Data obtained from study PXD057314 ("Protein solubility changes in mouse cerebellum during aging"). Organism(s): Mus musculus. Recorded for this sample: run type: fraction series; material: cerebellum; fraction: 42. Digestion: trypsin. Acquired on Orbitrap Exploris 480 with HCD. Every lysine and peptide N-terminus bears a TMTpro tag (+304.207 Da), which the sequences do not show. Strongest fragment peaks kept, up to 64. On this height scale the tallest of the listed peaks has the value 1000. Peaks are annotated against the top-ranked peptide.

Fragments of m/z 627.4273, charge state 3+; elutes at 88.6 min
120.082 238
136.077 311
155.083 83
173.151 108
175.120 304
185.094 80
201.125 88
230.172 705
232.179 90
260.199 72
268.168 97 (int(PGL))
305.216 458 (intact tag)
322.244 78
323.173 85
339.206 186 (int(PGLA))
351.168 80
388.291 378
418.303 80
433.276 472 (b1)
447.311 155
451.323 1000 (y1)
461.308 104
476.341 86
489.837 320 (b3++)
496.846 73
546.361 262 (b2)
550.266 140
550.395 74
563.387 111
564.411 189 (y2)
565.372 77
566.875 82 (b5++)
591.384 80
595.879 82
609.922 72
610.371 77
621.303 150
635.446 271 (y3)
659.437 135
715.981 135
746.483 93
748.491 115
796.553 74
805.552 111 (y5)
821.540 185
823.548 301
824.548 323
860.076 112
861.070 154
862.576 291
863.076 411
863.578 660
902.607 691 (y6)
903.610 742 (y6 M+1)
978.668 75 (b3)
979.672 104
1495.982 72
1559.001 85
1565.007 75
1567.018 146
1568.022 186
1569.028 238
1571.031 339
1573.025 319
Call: QLKPGLAIK [firm, 99%]
Mods: only the fixed ones; Mass error: +8.5 ppm; Explained intensity: 37%; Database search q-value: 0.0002; Species: Mus musculus; Precursor neutral mass: 1879.260 Da; Residues whose order the peaks leave open: none